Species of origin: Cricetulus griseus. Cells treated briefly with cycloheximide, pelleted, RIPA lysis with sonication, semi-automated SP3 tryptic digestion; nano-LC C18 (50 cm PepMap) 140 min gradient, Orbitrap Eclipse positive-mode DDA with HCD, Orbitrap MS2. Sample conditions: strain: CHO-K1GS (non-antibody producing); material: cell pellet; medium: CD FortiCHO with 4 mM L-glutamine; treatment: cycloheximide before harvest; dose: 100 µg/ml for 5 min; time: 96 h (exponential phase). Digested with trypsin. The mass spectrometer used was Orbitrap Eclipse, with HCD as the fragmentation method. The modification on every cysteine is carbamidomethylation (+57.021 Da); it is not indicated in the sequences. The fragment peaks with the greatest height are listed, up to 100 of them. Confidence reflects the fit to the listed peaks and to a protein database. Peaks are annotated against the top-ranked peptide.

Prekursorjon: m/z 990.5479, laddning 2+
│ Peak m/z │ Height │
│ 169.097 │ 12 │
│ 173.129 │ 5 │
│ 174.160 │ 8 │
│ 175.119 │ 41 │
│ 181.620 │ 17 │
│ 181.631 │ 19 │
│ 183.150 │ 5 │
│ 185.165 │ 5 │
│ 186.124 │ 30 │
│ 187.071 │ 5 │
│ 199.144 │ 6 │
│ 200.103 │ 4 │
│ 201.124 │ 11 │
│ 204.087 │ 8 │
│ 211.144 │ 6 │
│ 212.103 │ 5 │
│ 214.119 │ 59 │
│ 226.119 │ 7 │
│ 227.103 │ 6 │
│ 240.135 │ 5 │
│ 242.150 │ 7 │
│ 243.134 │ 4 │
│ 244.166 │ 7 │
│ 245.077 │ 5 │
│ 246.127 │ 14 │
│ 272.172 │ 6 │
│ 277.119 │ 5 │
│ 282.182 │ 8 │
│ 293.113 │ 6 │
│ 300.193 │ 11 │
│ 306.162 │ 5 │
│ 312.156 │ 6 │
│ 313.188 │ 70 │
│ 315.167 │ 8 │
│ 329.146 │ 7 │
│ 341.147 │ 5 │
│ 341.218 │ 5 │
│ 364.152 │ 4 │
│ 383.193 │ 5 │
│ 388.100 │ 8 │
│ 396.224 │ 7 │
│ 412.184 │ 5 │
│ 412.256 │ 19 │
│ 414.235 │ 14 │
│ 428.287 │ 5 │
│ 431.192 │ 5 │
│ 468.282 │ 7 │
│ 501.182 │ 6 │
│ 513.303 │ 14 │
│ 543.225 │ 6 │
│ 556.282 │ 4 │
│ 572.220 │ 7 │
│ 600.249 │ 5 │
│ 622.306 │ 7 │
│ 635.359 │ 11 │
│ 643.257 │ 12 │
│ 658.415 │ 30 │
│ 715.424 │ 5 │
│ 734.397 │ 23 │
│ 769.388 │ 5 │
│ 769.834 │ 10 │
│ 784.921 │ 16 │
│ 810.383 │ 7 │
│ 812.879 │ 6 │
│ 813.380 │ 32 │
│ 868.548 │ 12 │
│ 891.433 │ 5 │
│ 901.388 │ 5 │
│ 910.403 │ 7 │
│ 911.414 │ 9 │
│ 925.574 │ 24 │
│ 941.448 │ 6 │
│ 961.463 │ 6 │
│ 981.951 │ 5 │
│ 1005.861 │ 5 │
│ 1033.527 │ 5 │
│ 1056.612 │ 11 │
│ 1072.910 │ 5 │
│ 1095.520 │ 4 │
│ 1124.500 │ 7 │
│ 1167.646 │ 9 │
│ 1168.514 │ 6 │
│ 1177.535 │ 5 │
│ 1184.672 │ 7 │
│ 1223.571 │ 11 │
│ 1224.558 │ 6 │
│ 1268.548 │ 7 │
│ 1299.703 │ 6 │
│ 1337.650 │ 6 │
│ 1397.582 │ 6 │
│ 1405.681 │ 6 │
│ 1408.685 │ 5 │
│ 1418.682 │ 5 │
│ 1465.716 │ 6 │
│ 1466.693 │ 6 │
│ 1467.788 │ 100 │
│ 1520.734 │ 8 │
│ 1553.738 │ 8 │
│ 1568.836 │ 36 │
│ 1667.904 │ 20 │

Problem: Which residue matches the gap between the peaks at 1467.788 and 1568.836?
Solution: The observed gap, 101.048, agrees with the residue mass of threonine (T), 101.048.

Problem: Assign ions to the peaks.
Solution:
658.415 → y6
868.548 → y8
925.574 → y9
1056.612 → y10
1184.672 → y11
1299.703 → y12
1467.788 → y14
734.397 → y14²⁺
1568.836 → y15
784.921 → y15²⁺
1667.904 → y16
214.119 → b2
313.188 → b3
412.256 → b4
513.303 → b5
1167.646 → y11-NH3
1095.520 → b11-NH3
186.124 → a2
169.097 → internal-PA
173.129 → internal-VT-CO
183.150 → internal-PL-CO
187.071 → internal-AD
199.144 → internal-VV
201.124 → internal-VT
211.144 → internal-PL
282.182 → internal-VVT-H2O
300.193 → internal-VVT
412.184 → internal-PADQ
543.225 → internal-PADQM
600.249 → internal-PADQMG

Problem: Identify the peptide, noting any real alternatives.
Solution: NVVVTPADQMGPLPSTLIK
Conf.: very strong, 99%

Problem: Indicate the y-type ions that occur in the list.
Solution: y6, y8, y9, y10, y11, y12, y14, y15 and y16.

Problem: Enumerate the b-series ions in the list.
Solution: b2, b3, b4 and b5.

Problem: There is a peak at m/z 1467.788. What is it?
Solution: The peak at m/z 1467.788 comes from y14, that is, the last 14 residues (PADQMGPLPSTLIK), charge 1+.